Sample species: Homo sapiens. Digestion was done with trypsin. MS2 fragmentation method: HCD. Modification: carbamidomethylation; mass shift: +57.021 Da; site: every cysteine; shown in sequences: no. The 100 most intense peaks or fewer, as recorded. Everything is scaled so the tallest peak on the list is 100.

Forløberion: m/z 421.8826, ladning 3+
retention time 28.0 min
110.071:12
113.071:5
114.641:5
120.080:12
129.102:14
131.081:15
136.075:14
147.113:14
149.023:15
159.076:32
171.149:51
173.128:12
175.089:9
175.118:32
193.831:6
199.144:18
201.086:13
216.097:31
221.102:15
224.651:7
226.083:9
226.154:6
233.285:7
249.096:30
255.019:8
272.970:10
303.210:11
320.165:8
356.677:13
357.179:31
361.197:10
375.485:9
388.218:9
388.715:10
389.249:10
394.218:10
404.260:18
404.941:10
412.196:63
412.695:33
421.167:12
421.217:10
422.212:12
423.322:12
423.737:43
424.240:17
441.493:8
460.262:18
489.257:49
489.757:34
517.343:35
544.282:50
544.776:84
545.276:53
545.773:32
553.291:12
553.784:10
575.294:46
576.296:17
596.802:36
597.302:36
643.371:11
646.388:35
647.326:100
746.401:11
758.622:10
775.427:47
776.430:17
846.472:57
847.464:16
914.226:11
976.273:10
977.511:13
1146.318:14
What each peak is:
y(9)-NH3^2	544.776
y(7)	846.472
y(9)-NH3^2 isotope	545.276
y(9)-H2O^2	544.282
y(8)^2	489.257
y(6)	775.427
y(7)^2	423.737
y(10)^2	596.802
y(10)^2 isotope	597.302
y(4)	517.343
y(5)	646.388
y(8)^2 isotope	489.757
y(9)-NH3^2 2nd isotope	545.773
b(2)	159.076
internal SQ	216.097
y(3)	404.260
y(7)^2 isotope	424.240
y(6) isotope	776.430
a(2)	131.081
y(1)	147.113
y(1)-H2O	129.102
internal AE	201.086
y(8)	977.511
y(9)^2	553.291
y(2)	303.210
y(6)^2	388.218
Call: ASQMAEEITRK, confident, 99%
PTMs: none; Chemical formula: C51H90N16O19S; Bond coverage: 10 of 10